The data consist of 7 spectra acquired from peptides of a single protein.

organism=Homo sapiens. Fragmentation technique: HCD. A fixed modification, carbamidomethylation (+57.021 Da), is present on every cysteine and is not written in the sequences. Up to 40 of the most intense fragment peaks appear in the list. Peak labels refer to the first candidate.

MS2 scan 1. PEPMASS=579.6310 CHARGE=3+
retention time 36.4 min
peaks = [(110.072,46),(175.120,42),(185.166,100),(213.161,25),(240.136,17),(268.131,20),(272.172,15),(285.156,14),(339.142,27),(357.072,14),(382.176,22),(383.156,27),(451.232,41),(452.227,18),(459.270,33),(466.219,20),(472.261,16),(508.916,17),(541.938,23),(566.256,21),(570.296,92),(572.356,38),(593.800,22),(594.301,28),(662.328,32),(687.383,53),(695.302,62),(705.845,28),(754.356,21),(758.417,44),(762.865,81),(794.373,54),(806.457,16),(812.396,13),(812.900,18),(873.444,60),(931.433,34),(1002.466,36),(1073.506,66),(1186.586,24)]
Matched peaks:
a2	185.17
y13^2	762.87
y9	1073.51
y5	695.30
y6	794.37
immonium H	110.07
y1	175.12
y3	451.23
y8	1002.47
y7	931.43
y11^2	662.33
y10^2 M+1	594.30
y12^2	705.85
int(NSH)	339.14
b2	213.16
y10	1186.59
y14^3	541.94
y10^2	593.80
y4	566.26
y13-17^2	754.36
y7^2	466.22
y14^2 M+1	812.90
int(NSHL)	452.23
y13^3	508.92
b8	806.46
b9^2	472.26
y14^2	812.40
Possible sequences:
1) IVNSHLAAHVEDFER - 0.99

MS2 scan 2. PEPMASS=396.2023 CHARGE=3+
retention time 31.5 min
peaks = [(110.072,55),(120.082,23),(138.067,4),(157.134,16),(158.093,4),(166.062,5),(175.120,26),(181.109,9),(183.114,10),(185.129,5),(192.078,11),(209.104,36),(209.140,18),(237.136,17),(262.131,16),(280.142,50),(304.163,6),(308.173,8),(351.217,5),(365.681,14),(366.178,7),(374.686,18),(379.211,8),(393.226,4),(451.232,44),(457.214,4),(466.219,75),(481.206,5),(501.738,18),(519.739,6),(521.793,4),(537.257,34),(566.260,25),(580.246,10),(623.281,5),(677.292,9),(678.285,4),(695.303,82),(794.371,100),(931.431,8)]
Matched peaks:
y6	794.37
y5	695.30
y7^2	466.22
immonium H	110.07
int(AAH)	280.14
y3	451.23
int(AH)	209.10
y9^2	537.26
y1	175.12
y4	566.26
immonium F	120.08
int(HV-28)	209.14
y8^2	501.74
int(HV)	237.14
a2	157.13
y5-18	677.29
int(AH-28)	181.11
y7	931.43
int(AHV)	308.17
int(AAHV)	379.21
int(HVE)	366.18
y2	304.16
int(HVED)	481.21
b2	185.13
b4	393.23
y1-17	158.09
y7-18^2	457.21
Possible sequences:
1) LAAHVEDFER - 0.99

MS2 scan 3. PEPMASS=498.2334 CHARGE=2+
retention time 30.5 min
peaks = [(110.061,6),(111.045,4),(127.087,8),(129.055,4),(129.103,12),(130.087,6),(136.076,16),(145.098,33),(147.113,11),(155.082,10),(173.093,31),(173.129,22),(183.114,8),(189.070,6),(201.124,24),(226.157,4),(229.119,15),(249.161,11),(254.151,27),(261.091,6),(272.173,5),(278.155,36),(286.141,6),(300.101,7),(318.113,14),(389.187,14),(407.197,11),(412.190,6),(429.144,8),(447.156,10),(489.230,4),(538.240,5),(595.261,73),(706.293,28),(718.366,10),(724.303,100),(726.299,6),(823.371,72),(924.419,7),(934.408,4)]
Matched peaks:
y6	724.30
y5	595.26
y7	823.37
y2	278.16
a2	145.10
b2	173.09
y6-18	706.29
b3-18	254.15
int(TV)	201.12
int(TV-28)	173.13
int(VE)	229.12
y3-18	389.19
int(EGM)	318.11
y1-18	129.10
y1	147.11
y3	407.20
b2-18	155.08
int(EGME)	447.16
int(TV-18)	183.11
int(EGM-18)	300.10
y8	924.42
int(ME)	261.09
int(GM)	189.07
int(VEG)	286.14
y7^2	412.19
y1-17	130.09
y4	538.24
prec-18^2	489.23
Possible sequences:
1) ATVEGMEMK - 0.99

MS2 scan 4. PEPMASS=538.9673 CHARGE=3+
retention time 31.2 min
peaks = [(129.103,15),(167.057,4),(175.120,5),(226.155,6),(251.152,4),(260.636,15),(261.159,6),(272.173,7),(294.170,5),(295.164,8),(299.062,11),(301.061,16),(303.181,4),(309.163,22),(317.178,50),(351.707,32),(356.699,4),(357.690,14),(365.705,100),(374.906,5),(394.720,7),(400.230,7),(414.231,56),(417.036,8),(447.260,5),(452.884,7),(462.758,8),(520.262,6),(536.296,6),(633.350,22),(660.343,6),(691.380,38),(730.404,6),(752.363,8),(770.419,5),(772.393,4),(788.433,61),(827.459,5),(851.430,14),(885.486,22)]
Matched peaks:
b6^2	365.71
y7	788.43
b7^2	414.23
b5^2	317.18
y6	691.38
b5	633.35
y8	885.49
y1-18	129.10
b8^2	462.76
y7^2	394.72
b6	730.40
int(HREP)	520.26
y2	261.16
b4	536.30
y4	447.26
y7-18	770.42
b7	827.46
int(HR)	294.17
b2	251.15
b6-18^2	356.70
Possible sequences:
1) IHREPPPPPFSVNK - 0.99

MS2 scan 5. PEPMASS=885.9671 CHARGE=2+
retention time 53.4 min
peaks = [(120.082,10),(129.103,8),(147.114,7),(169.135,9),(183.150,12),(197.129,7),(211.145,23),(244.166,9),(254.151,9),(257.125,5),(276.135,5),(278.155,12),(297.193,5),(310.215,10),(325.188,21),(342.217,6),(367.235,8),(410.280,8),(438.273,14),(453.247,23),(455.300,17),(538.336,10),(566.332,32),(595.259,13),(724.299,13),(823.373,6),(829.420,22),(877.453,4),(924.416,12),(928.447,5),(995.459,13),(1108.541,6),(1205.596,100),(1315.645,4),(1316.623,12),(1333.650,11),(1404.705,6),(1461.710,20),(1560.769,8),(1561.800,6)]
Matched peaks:
y11	1205.60
b6	566.33
int(PVGAQ)	453.25
b2	211.15
y16^2	829.42
int(PVGA)	325.19
y14	1461.71
b5	438.27
y5	595.26
y9	995.46
y6	724.30
y2	278.16
y12-17	1316.62
y8	924.42
a2	183.15
y12	1333.65
a6	538.34
b3	310.22
int(PVG)	254.15
int(PV-28)	169.14
a5	410.28
y1-18	129.10
b4	367.24
y15	1560.77
int(PV)	197.13
y1	147.11
y7	823.37
y10	1108.54
int(GAQ)	257.13
y12-18	1315.65
prec-17^2	877.45
Possible sequences:
1) LPVGAQPLATVEGMEMK - 0.99

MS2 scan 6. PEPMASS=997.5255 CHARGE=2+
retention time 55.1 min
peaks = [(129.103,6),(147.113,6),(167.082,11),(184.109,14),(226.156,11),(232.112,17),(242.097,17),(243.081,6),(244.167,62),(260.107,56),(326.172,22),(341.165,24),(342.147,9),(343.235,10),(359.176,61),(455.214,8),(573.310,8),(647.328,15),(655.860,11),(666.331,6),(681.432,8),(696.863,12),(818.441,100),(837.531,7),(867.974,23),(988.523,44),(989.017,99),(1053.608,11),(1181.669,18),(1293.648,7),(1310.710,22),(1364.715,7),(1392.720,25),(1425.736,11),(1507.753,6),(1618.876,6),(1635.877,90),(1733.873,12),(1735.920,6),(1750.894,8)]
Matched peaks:
y15^2	818.44
prec-17^2	989.02
y15	1635.88
y2	244.17
b3	359.18
b2	260.11
prec-18^2	988.52
b3-18	341.17
y16^2	867.97
int(PLD)	326.17
y12	1310.71
y11	1181.67
a2	232.11
b2-18	242.10
b16-17	1733.87
y13	1425.74
y2-18	226.16
y9	1053.61
y12^2	655.86
y3	343.24
b3-17	342.15
int(PLDE)	455.21
y6	681.43
b16	1750.89
y7	837.53
b6-18	666.33
y1	147.11
y1-18	129.10
b2-17	243.08
Possible sequences:
1) QMVPLDEGASERPLQVPK - 0.99

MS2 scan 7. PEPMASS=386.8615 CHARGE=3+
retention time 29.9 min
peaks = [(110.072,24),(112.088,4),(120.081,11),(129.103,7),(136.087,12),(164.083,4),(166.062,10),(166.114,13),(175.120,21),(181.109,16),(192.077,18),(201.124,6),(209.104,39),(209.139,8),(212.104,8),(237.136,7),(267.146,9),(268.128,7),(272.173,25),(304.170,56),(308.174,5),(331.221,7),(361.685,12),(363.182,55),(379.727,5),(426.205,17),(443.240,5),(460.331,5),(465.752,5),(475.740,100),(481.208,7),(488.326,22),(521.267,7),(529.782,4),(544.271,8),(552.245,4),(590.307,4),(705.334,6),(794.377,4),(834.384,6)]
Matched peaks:
y7^2	475.74
y4^2	304.17
y8^3	363.18
b2	209.10
immonium H	110.07
y1	175.12
y6^2	426.21
a2	181.11
y2^2	166.11
y5^2	361.69
immonium F	120.08
int(HV-28)	209.14
y8^2	544.27
int(HV)	237.14
y2	331.22
int(HVED)	481.21
y5-17	705.33
y6-17	834.38
b3	308.17
y3-17	443.24
y4-17	590.31
b5	552.25
immonium R-17	112.09
Possible sequences:
1) AHVEDFERR - 0.99

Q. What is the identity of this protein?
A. Inositol polyphosphate 5-phosphatase OCRL (OCRL, Q01968).

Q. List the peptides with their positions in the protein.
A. LPVGAQPLATVEGMEMK (5-21), ATVEGMEMK (13-21), IHREPPPPPFSVNK (173-186), IVNSHLAAHVEDFER (371-385), LAAHVEDFER (376-385), AHVEDFERR (378-386), QMVPLDEGASERPLQVPK (719-736).

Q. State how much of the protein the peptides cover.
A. That is 65 of 901 residues, so 7%.